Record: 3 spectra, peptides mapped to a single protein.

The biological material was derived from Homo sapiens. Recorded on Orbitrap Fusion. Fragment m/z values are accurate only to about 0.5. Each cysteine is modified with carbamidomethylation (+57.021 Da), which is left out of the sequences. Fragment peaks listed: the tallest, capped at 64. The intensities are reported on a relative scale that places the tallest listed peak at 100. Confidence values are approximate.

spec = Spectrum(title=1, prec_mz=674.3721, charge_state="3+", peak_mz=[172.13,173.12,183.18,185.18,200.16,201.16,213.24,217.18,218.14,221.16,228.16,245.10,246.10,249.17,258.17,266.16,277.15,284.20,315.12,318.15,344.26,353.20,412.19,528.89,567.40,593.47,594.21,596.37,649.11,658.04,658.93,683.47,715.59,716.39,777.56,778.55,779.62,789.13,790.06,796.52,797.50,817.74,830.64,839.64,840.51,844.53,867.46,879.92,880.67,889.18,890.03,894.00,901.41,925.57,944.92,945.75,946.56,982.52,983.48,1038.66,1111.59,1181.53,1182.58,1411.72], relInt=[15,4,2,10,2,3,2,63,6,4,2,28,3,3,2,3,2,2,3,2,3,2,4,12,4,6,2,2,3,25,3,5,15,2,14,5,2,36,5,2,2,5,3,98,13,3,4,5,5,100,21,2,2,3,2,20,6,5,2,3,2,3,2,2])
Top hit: MLVTFDEELR(+10)PLPVSVR(+10)
Confidence in the match: high, 99%
Fragment annotation: y1 (185.18); y2 (284.20); y5 (567.40); y7 (777.56); y9++ (528.89); y10++ (593.47); y11++ (658.04); y12++ (715.59); y13++ (789.13); y14++ (839.64); y15++ (889.18); y16++ (945.75); b2 (245.10); b3 (344.26); y2-H2O (266.16); y9-H2O (1038.66); y11-H2O++ (649.11); y14-H2O++ (830.64); a2 (217.18); y7 iso1 (778.55)

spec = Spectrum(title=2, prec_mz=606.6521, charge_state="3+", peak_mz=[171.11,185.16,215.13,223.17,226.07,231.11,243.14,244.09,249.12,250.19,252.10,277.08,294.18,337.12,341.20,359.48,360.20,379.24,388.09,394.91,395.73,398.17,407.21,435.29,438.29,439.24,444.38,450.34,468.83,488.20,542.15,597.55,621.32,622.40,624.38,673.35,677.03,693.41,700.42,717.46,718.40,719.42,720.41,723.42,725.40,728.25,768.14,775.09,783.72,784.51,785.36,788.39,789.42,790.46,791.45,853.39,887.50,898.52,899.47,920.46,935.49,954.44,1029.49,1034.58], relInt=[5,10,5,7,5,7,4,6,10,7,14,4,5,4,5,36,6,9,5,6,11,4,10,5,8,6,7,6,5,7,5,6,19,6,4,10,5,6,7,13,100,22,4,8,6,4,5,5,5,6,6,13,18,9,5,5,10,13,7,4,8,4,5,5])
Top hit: LK(+8)EIYENMAPGENK(+8)R(+10)
Confidence in the match: high, 99%
Fragment annotation: y1 (185.16); y3 (435.29); y5 (621.32); y6 (718.40); y6++ (359.48); y7 (789.42); y8 (920.46); y9 (1034.58); b3 (379.24); b6 (784.51); b7 (898.52); b8 (1029.49); y6-H2O (700.42); y5 iso1 (622.40); y6 iso1 (719.42); y7 iso1 (790.46); b7 iso1 (899.47)

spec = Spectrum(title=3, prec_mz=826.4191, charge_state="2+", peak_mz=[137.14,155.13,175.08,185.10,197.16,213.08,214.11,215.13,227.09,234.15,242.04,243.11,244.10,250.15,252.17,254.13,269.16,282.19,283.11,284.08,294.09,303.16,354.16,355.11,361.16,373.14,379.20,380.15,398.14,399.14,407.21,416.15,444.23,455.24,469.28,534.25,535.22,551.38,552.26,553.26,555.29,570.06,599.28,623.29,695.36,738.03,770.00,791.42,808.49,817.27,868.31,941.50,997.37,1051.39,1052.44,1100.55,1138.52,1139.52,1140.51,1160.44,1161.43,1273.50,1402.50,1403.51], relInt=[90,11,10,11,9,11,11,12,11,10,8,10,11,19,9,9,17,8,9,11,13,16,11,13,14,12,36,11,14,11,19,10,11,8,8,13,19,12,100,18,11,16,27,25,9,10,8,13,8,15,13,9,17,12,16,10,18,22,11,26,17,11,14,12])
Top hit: LK(+8)EIYENMAPGENK(+8)
Confidence in the match: high, 99%
Fragment annotation: y1 (155.13); y2 (269.16); y3 (398.14); y4 (455.24); y5 (552.26); y6 (623.29); y8 (868.31); y9 (997.37); y10 (1160.44); y11 (1273.50); y12 (1402.50); y13++ (770.00); b2 (250.15); b3 (379.20); b9 (1100.55); b10++ (599.28); y1-H2O (137.14); y5-H2O (534.25); y5-NH3 (535.22); b3-H2O (361.16); parent-H2O++ (817.27); y5 iso1 (553.26); y10 iso1 (1161.43); y12 iso1 (1403.51)

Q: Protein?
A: 26S proteasome non-ATPase regulatory subunit 2 (PSMD2, Q13200).

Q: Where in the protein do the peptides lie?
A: LKEIYENMAPGENK (106-119), LKEIYENMAPGENKR (106-120), MLVTFDEELRPLPVSVR (829-845).

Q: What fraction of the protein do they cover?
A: Together they cover 32 out of 908 residues (4%).